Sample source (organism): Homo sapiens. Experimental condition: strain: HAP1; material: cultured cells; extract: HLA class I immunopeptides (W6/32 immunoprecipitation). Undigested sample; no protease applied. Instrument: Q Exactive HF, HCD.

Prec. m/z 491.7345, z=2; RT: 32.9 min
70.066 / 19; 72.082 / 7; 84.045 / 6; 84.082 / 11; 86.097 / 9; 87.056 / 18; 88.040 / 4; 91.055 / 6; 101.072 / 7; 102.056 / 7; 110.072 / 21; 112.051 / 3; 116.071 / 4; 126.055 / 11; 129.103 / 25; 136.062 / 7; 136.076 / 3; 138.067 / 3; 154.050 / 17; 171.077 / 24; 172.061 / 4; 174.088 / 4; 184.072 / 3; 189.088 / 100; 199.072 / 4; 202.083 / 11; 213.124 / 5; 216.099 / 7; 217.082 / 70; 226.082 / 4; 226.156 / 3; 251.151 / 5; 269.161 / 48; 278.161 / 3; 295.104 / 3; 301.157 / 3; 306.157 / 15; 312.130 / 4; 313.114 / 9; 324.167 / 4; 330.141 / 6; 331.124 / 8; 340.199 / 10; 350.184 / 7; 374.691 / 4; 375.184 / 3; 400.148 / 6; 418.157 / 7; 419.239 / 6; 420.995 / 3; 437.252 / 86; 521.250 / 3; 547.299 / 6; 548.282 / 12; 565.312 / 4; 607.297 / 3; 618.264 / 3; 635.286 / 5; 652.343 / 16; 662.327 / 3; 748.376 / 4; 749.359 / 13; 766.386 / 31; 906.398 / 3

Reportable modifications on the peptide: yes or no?
No modification to report.

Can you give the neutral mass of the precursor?
981.454 Da [(m/z − 1.00728) × 2].

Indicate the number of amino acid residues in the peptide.
The peptide has 9 residues.

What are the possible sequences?
SENSQPAHL
Match probability: 99%
Not ruled out: n/a

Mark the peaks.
{"70.066": "imm. P", "84.045": "imm. E-H2O", "86.097": "imm. L/I", "87.056": "imm. N", "101.072": "imm. Q", "102.056": "imm. E", "110.072": "imm. H", "174.088": "int. NS-CO", "184.072": "int. NS-H2O", "189.088": "a2", "199.072": "b2-H2O", "202.083": "int. NS", "216.099": "int. SQ", "217.082": "b2", "251.151": "y2-H2O", "269.161": "y2", "306.157": "int. PAH", "312.130": "int. NSQ-H2O", "313.114": "b3-H2O", "330.141": "int. NSQ", "331.124": "b3", "340.199": "y3", "374.691": "y7-H2O++", "375.184": "y7-NH3++", "400.148": "b4-H2O", "418.157": "b4", "419.239": "y4-H2O", "437.252": "y4", "548.282": "y5-NH3", "565.312": "y5", "652.343": "y6", "748.376": "y7-H2O", "749.359": "y7-NH3", "766.386": "y7"}